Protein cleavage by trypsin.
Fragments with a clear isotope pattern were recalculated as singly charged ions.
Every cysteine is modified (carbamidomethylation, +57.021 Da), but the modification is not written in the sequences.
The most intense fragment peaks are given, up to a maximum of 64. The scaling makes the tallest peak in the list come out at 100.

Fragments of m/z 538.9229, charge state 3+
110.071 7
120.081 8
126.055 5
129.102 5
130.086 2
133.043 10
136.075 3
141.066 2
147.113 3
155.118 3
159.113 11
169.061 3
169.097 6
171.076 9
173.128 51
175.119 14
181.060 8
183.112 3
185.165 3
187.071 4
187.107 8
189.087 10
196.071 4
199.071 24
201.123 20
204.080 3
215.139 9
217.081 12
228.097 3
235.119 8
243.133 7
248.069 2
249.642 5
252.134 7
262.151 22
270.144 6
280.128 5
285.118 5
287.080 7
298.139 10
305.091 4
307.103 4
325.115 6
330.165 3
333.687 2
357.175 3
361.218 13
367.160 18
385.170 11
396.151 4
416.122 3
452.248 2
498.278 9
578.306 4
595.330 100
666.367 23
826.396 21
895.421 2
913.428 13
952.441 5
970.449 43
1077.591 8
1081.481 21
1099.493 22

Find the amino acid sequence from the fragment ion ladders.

The precursor ion at m/z 538.9229 carries charge 3+, so its neutral mass is 1613.747 Da.

Reading from the C-terminal end, the y series starts at water plus a proton (19.018):
y1 175.119: +156.101 = R
y2 262.151: +87.032 = S
y3 361.218: +99.067 = V
y4 498.278: +137.060 = H
y5 595.330: +97.052 = P
y6 666.367: +71.037 = A
y7 826.396: +160.029 = C(+57.02)
y8 913.428: +87.032 = S
y9 970.449: +57.021 = G
y10 1099.493: +129.044 = E
From: last y ion; to: whole peptide (MH+); difference: 515.26 = a stretch of undetermined residues

These steps get as far as [gap 515.26]EGSCAPHVSR, leaving the gaps open.

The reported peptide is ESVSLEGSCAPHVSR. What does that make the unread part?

515.26 = ESVSL (calculated 515.259)
The peptide's calculated mass is 1613.747 Da.

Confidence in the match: very strong
Labelled peaks:
175.119: y1
262.151: y2
361.218: y3
498.278: y4
249.642: y4 2+
595.330: y5
666.367: y6
333.687: y6 2+
826.396: y7
913.428: y8
970.449: y9
1099.493: y10
217.081: b2
578.306: y5-NH3
895.421: y8-H2O
952.441: y9-H2O
1081.481: y10-H2O
199.071: b2-H2O
298.139: b3-H2O
385.170: b4-H2O
189.087: a2
159.113: internal SV-CO
169.061: internal EG-H2O
169.097: internal AP
173.128: internal SL-CO
183.112: internal SL-H2O
187.071: internal EG
187.107: internal SV
201.123: internal SL
215.139: internal LE-CO
235.119: internal PH
243.133: internal LE
248.069: internal SC
287.080: internal GSC-H2O
305.091: internal GSC
330.165: internal SLE
110.071: imm H
133.043: imm C(cam)